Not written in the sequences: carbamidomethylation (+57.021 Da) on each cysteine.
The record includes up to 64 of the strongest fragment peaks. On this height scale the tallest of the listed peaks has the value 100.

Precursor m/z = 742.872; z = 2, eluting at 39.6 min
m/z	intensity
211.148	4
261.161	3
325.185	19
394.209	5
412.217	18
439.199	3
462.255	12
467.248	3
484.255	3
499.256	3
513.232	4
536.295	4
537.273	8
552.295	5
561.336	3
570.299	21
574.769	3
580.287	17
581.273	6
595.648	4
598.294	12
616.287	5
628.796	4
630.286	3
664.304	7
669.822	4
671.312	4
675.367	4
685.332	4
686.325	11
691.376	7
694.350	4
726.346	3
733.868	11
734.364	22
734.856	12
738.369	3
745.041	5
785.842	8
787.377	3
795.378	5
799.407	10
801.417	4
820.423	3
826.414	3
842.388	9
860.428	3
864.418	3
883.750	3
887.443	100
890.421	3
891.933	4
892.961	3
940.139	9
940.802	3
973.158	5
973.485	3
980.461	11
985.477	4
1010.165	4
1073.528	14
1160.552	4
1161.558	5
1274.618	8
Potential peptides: {"PLNSWPDNVSLDK": "high"}
Calculated mass: 1483.7307 Da | Bonds covered: 7 of 12 | Neutral mass: 1483.729 Da | Order not shown by the fragments: P6-D7, N8-V9, S10-K13
Fragment ions: y4 at 462.255 | y6 at 675.367 | y8 at 887.443 | y9 at 1073.528 | y9²⁺ at 537.273 | y10 at 1160.552 | y11 at 1274.618 | y12²⁺ at 694.350 | b2 at 211.148 | b3 at 325.185 | b4 at 412.217 | b5 at 598.294 | y11-H2O²⁺ at 628.796 | y12-H2O²⁺ at 685.332 | b4-H2O at 394.209 | b5-H2O at 580.287 | b5-NH3 at 581.273 | a5 at 570.299 | p-H2O²⁺ at 733.868 | p-NH3²⁺ at 734.364 | internal-PDNVS at 513.232 | y10 13C at 1161.558

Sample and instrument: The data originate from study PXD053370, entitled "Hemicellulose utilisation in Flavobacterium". The sample under study is from Flavobacterium sp. F52. Sample details: strain: DSM2064 (UW101); material: whole cells; medium: minimal A medium with glucose. The peptides come from proteins digested with trypsin. MS instrument: Orbitrap Fusion.